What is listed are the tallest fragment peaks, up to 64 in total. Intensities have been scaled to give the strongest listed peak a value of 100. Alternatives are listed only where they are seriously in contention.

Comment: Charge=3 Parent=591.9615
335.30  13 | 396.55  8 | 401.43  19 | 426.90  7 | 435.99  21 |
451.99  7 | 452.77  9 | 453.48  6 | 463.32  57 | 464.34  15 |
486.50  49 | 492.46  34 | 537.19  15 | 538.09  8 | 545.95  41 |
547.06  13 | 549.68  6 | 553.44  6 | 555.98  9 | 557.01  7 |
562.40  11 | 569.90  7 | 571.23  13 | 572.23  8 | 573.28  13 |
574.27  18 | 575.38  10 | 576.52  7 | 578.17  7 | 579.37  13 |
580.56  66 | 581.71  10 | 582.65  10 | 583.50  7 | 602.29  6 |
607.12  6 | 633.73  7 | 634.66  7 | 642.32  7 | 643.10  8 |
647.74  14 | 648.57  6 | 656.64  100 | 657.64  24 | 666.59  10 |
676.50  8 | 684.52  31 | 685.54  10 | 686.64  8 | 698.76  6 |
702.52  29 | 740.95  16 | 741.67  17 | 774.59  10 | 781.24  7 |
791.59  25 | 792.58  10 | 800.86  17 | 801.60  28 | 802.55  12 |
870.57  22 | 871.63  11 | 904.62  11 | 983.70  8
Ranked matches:
#1 VGAGTGQIWLDNVQC[Carbamidomethyl]R: 0.99
Elemental formula: C75H120N24O24S
Calculated monoisotopic mass: 1772.8628 Da
Mass error: -0.1 ppm
Explained intensity: 43%
Cleavages seen: 8 of 15
From protein: Macrophage receptor MARCO (MARCO, Q9UEW3)
Position in protein: 474-489
Species: Homo sapiens
Assignments: y2 (335.30) | b9-H2O++ (426.90) | b9++ (435.99) | y3 (463.32) | y3 13C (464.34) | b10++ (492.46) | y8++ (545.95) | b7-H2O (553.44) | y4 (562.40) | b12++ (607.12) | b13++ (656.64) | y10++ (666.59) | y5 (676.50) | b8 (684.52) | b8 13C (685.54) | y6 or b15-H2O++ (791.59) | b9 (870.57) | b9 13C (871.63) | y7 (904.62) | b10 (983.70)

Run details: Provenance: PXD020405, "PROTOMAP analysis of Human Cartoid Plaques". Species: Homo sapiens. Sample details: material: carotid atherosclerotic plaque tissue; clinical group: carotid atherosclerosis; method: SDS-PAGE in-gel tryptic digest, label-free LC-MS/MS; fraction: gel band 9. Peptides were generated by digestion with trypsin. Precursor fragmentation: CID. Fragment m/z values are accurate only to about 0.5.